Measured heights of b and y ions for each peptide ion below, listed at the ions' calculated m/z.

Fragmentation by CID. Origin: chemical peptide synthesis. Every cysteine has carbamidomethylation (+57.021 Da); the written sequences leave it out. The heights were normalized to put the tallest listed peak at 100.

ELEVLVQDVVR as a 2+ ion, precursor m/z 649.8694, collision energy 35
243.134 5 b2
274.187 15 y2
308.674 1 y5^2
358.208 1 y6^2
372.177 15 b3
373.256 10 y3
464.285 5 y8^2
471.245 19 b4
488.283 35 y4
528.806 20 y9^2
584.329 40 b5
585.348 19 y10^2
616.341 92 y5
683.397 27 b6
715.410 100 y6
811.456 17 b7
828.494 99 y7
926.483 4 b8
927.562 30 y8
1025.551 11 b9
1056.605 14 y9
1124.620 16 b10
1169.689 1 y10

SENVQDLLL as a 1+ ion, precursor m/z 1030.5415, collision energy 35
331.125 1 b3
358.270 1 y3
430.193 3 b4
473.297 1 y4
558.252 5 b5
601.356 4 y5
673.279 6 b6
700.424 1 y6
786.363 40 b7
814.467 1 y7
899.447 100 b8
943.509 1 y8

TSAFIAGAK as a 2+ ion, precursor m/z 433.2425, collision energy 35
147.113 3 y1
173.608 1 y4^2
189.087 18 b2
218.150 1 y2
230.150 1 y5^2
260.124 11 b3
275.171 6 y3
339.203 3 y7^2
346.208 16 y4
382.719 2 y8^2
407.193 14 b4
459.293 31 y5
520.277 7 b5
591.314 3 b6
606.361 100 y6
648.335 1 b7
677.398 66 y7
719.372 3 b8
764.430 8 y8

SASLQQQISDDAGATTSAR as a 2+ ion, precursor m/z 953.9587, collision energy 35
333.188 5 y3
359.193 1 b4
425.207 1 y9^2
434.236 11 y4
487.251 3 b5
526.236 1 y11^2
535.283 26 y5
606.321 10 y6
615.310 4 b6
663.342 35 y7
710.837 1 y14^2
734.379 20 y8
743.368 10 b7
774.866 6 y15^2
831.408 8 y16^2
849.406 18 y9
856.452 25 b8
874.924 11 y17^2
910.443 2 y18^2
943.484 3 b9
964.433 18 y10
1051.465 100 y11
1058.511 6 b10
1164.549 40 y12
1173.538 7 b11
1244.575 11 b12
1292.608 22 y13
1301.597 4 b13
1372.634 11 b14
1420.666 18 y14
1473.682 5 b15
1548.725 4 y15
1574.729 3 b16
1661.761 1 b17
1661.809 1 y16
1732.798 2 b18
1748.841 1 y17

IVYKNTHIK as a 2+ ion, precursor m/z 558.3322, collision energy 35
213.160 22 b2
260.197 12 y2
360.208 1 b6^2
370.724 3 y6^2
376.223 6 b3
397.256 6 y3
428.737 32 b7^2
452.256 100 y7^2
485.279 23 b8^2
498.303 9 y4
501.790 41 y8^2
504.318 5 b4
612.346 34 y5
618.361 7 b5
719.409 4 b6
740.441 24 y6
856.468 33 b7
903.505 65 y7
969.552 31 b8
1002.573 2 y8

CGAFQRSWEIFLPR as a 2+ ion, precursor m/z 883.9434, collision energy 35
272.172 11 y2
289.096 11 b3
385.256 10 y3
404.182 2 b7^2
436.165 4 b4
497.222 4 b8^2
524.285 4 y8^2
532.324 18 y4
561.743 21 b9^2
564.224 6 b5
602.335 8 y9^2
618.285 10 b10^2
645.408 97 y5
666.365 11 y10^2
691.819 8 b11^2
720.325 17 b6
739.899 18 y11^2
748.361 48 b12^2
774.451 18 y6
775.417 12 y12^2
807.357 7 b7
960.530 23 y7
993.436 11 b8
1047.562 54 y8
1122.479 100 b9
1203.663 3 y9
1235.563 17 b10
1331.722 2 y10
1382.631 22 b11
1478.790 4 y11
1495.715 43 b12
1549.827 1 y12
1592.768 8 b13
1606.849 1 y13